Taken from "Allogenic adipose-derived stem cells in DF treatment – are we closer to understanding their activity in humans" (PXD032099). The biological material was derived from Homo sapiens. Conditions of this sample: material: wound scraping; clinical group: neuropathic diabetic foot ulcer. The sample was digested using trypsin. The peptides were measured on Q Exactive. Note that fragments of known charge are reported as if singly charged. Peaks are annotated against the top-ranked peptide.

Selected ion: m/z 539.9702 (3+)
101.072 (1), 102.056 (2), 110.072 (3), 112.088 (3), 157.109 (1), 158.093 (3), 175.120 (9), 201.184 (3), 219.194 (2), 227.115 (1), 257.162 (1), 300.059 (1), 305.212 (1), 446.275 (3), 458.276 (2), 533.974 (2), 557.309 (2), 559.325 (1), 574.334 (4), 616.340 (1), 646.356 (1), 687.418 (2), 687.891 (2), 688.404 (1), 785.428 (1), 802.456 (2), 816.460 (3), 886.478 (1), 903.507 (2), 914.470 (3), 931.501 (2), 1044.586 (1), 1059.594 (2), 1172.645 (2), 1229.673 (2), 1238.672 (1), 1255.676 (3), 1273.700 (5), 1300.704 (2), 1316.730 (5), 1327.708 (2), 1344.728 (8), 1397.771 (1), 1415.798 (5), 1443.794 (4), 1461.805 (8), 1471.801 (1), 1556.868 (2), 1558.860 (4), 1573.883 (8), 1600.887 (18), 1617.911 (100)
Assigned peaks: none made
Suggested sequence: unknown
Neutral mass: 1616.889 Da